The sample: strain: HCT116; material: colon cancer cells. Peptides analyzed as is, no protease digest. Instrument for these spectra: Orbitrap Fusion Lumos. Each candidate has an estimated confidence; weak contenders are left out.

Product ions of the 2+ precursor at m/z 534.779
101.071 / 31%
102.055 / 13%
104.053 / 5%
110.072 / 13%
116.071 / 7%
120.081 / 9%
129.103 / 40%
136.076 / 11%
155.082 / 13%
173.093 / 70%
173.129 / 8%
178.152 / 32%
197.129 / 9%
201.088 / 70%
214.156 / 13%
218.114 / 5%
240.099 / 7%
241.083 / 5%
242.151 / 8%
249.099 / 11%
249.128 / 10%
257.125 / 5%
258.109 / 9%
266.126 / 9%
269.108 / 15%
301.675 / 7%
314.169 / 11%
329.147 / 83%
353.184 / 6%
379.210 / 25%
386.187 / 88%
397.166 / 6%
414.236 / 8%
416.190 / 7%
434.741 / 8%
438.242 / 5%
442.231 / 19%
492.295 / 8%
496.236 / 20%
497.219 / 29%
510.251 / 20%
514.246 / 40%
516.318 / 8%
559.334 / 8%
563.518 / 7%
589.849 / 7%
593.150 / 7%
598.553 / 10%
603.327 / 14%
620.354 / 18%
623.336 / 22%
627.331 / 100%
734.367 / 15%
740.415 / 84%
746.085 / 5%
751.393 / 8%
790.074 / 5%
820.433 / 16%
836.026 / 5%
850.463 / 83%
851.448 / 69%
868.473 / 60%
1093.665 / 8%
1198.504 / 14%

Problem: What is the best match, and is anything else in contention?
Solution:
1. AEQILQHMV, probability 99%

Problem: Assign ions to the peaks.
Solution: 627.331 is y5; 386.187 is y3; 740.415 is y6; 329.147 is b3; 201.088 is b2; 173.093 is a2; 851.448 is y7-NH3; 868.473 is y7; 514.246 is y4; 101.071 is immonium Q; 497.219 is y4-NH3; 379.210 is internal LQH; 510.251 is internal LQHM; 496.236 is y4-H2O; 442.231 is b4; 820.433 is b7; 269.108 is internal HM; 102.055 is immonium E; 214.156 is internal QI-CO; 110.072 is immonium H; 314.169 is y5(2+); 249.128 is y2; 266.126 is internal QH; 258.109 is internal EQ; 242.151 is internal QI; 492.295 is internal ILQH; 414.236 is a4; 434.741 is y7(2+); 240.099 is internal EQ-H2O; 397.166 is internal QHM; 104.053 is immonium M

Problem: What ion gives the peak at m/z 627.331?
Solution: Ion y5 is the peak at m/z 627.331: the last 5 residues (LQHMV), charge 1+.

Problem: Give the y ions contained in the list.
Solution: y2, y3, y4, y5, y6 and y7.

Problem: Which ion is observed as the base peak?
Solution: That peak, m/z 627.331, is y5: the last 5 residues (LQHMV), charge 1+.

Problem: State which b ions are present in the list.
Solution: b2, b3, b4 and b7.